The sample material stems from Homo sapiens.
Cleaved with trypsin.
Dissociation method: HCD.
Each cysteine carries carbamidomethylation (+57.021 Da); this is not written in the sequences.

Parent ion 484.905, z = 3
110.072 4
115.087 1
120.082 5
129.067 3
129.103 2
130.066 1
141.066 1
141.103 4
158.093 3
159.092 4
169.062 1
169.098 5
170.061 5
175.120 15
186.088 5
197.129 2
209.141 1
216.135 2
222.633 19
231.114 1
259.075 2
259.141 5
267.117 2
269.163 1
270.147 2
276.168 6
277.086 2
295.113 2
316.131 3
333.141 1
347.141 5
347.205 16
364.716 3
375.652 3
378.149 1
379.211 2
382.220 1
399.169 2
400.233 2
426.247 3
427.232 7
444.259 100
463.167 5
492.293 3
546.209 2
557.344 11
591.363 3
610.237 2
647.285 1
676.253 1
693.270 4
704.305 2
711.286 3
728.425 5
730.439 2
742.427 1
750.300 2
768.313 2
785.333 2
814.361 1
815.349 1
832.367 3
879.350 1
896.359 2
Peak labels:
175.120 → y1 +R
276.168 → y2 +T
347.205 → y3 +A
444.259 → y4 +P
222.633 → y4 2+
557.344 → y5 +L
742.427 → y7 +GQ
316.131 → b2 +WE
463.167 → b3 +M(ox)
610.237 → b4 +F
711.286 → b5 +T
768.313 → b6 +G
896.359 → b7 +Q
158.093 → y1-NH3
259.141 → y2-NH3
426.247 → y4-H2O
427.232 → y4-NH3
399.169 → b3-CH4SO
647.285 → b5-CH4SO
693.270 → b5-H2O
704.305 → b6-CH4SO
750.300 → b6-H2O
832.367 → b7-CH4SO
141.103 → internal PA-CO
169.098 → internal PA
186.088 → internal GQ
259.075 → internal EM(ox)-H2O
267.117 → internal M(ox)F-CO
270.147 → internal PAT
277.086 → internal EM(ox)
295.113 → internal M(ox)F
120.082 → F immonium
159.092 → W immonium
Best candidate: WEM(ox)FTGQLPATR - 99%
Calculated monoisotopic mass: 1451.6867 Da
Bonds covered: 10 of 11
Taxon: Homo sapiens
Precursor neutral mass: 1451.693 Da
Residues whose order the peaks leave open: W1-E2